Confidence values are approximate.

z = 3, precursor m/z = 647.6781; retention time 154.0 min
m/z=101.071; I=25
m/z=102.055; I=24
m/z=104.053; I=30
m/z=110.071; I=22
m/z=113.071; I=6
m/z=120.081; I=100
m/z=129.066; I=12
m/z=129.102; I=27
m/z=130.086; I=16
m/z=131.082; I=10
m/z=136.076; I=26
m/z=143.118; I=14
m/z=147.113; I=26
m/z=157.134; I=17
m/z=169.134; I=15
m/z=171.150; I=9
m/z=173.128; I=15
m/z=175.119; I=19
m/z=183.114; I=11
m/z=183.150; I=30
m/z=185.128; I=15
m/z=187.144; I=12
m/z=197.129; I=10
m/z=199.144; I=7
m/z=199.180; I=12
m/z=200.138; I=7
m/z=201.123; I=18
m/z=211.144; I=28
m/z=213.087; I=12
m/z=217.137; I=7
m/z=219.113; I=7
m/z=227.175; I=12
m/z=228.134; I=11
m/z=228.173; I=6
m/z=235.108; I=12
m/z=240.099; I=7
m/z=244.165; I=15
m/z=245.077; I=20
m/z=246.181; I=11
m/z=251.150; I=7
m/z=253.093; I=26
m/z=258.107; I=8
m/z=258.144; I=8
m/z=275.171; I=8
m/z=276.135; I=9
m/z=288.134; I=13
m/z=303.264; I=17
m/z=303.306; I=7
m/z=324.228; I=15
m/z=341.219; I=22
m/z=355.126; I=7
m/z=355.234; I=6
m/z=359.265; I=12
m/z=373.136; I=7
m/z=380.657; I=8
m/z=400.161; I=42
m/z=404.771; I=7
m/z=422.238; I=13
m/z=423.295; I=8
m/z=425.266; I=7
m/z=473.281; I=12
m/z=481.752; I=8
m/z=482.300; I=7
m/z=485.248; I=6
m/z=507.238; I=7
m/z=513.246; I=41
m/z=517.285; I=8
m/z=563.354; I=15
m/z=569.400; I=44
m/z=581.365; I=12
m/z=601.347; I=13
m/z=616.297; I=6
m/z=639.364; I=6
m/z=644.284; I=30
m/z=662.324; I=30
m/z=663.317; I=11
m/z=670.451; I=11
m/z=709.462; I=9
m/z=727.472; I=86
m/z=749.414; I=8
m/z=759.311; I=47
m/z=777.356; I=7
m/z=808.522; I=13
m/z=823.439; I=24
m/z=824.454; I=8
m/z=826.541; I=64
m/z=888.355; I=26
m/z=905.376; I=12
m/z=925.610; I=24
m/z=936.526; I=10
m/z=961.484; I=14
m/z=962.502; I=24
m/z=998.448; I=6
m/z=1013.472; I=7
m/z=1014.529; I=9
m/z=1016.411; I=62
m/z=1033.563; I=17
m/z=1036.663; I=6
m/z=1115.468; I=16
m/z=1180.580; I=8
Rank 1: DHFLMDEQVVGTPLLVK, 0.99
Modifications: none | Chemical formula: C88H141N21O26S | Calculated monoisotopic mass: 1940.0077 Da | Intensity explained: 62% | Cleavages seen: 14 of 16 | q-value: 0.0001 | Source protein: Semaphorin-4A (SEMA4A, Q9H3S1) | Protein positions: 394-410 | Taxon: Homo sapiens | Order not shown by the fragments: D1-H2, P13-L14
Peak labels:
m/z 101.071: imm Q
m/z 102.055: imm E
m/z 104.053: imm M
m/z 110.071: imm H
m/z 120.081: imm F
m/z 129.102: y1-H2O
m/z 130.086: y1-NH3
m/z 147.113: y1
m/z 171.150: int. VV-CO
m/z 183.150: int. PL-CO
m/z 199.144: int. VV
m/z 199.180: int. LL-CO
m/z 200.138: int. QV-CO
m/z 211.144: int. PL
m/z 227.175: int. LL
m/z 228.134: int. QV
m/z 228.173: y2-H2O
m/z 240.099: int. EQ-H2O
m/z 245.077: int. DE
m/z 246.181: y2
m/z 253.093: b2
m/z 258.107: int. EQ
m/z 258.144: int. VGT
m/z 324.228: int. PLL
m/z 355.126: int. DEQ-H2O
m/z 355.234: y7-H2O++
m/z 359.265: y3
m/z 373.136: int. DEQ
m/z 400.161: b3
m/z 404.771: y8-H2O++
m/z 423.295: int. PLLV
m/z 485.248: a4
m/z 513.246: b4
m/z 569.400: y5
m/z 644.284: b5
m/z 670.451: y6
m/z 709.462: y7-H2O
m/z 727.472: y7
m/z 759.311: b6
m/z 808.522: y8-H2O
m/z 826.541: y8
m/z 888.355: b7
m/z 925.610: y9
m/z 1016.411: b8
m/z 1115.468: b9

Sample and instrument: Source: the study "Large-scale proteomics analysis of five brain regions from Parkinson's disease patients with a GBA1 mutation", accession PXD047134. Sample organism: Homo sapiens. The sample: material: brain tissue; clinical group: idiopathic Parkinson's disease. Digested with trypsin. MS/MS on Q Exactive HF, fragmentation by HCD.